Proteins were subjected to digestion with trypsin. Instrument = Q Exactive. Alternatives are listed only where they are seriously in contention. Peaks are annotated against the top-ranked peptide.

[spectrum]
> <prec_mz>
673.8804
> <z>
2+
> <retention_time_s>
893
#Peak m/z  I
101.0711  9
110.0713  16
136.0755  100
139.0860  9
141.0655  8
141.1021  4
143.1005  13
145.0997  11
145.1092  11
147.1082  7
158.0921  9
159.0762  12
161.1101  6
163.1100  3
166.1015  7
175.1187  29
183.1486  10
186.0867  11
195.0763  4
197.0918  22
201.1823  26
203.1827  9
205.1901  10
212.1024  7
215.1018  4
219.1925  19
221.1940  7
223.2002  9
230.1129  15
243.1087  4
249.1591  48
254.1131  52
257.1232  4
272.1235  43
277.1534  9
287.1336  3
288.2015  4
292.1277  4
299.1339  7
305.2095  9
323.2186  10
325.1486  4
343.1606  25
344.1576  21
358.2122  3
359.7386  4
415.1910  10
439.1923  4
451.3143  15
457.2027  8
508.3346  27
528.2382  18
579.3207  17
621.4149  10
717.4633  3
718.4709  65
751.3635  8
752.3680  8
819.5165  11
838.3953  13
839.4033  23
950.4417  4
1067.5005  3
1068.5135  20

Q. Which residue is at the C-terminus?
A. K, lysine.

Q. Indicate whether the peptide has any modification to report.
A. Yes, the following: acetylation on the N-terminus and an iTRAQ 8-plex tag on K11.

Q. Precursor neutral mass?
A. Subtract 1.00728 from the m/z and multiply the result by 2: 1345.746 Da.

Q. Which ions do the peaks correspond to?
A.
451.3143  y1 +K(itraq8)
508.3346  y2 +G
621.4149  y3 +L
718.4709  y4 +P
819.5165  y5 +T
215.1018  b2 +(ac)-AT
272.1235  b3 +G
343.1606  b4 +A
457.2027  b5 +N
528.2382  b6 +A
839.4033  b9 +TPL
197.0918  b2-H2O
254.1131  b3-H2O
325.1486  b4-H2O
439.1923  b5-H2O
212.1024  int. TGA-H2O
230.1129  int. TGA
243.1087  int. GAN
257.1232  int. ANA
287.1336  int. NAT
305.2095  cleaved tag

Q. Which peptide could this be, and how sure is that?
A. (ac)-ATGANATPLGK(itraq8) 0.99

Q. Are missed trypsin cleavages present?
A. Zero.

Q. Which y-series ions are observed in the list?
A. y1, y2, y3, y4 and y5.